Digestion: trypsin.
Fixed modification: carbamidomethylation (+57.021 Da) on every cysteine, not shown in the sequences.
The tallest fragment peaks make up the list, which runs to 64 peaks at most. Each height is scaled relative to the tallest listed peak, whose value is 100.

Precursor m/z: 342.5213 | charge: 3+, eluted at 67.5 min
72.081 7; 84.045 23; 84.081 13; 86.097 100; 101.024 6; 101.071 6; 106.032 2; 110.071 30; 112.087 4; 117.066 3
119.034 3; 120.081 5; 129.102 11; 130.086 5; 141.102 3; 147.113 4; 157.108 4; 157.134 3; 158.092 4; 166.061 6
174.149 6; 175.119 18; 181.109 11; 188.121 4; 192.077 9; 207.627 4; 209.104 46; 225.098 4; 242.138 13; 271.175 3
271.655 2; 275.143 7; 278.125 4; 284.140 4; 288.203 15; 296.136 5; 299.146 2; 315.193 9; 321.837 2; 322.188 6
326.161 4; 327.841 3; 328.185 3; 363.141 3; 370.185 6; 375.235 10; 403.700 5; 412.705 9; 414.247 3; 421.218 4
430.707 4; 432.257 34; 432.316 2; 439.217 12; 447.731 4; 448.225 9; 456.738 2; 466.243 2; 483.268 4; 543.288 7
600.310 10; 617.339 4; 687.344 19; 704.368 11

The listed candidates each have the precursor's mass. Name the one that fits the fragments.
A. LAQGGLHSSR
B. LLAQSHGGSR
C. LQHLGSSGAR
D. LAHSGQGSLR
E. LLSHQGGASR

Best fit: D
How many b and y ions match? 3 for A, 2 for B, 2 for C, 12 for D and 2 for E.

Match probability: 99%
Assignments:
immonium Q-NH3	84.05
immonium L/I	86.10
immonium Q	101.07
immonium H	110.07
immonium R-NH3	112.09
y1-H2O	157.11
a2	157.13
y1-NH3	158.09
y1	175.12
internal AH-CO	181.11
y3 2+	188.12
y4-H2O 2+	207.63
internal AH	209.10
internal HS	225.10
y2-NH3	271.18
y5-H2O 2+	271.66
internal AHS-H2O	278.13
y2	288.20
internal AHS	296.14
b3	322.19
b7 2+	326.16
y3	375.24
y8-NH3 2+	412.71
y4-H2O	414.25
y8 2+	421.22
y4	432.26
y9-H2O 2+	447.73
b5-H2O	448.23
y9 2+	456.74
b5	466.24
y5-NH3	543.29
y6-NH3	600.31
y6	617.34
y7-NH3	687.34
y7	704.37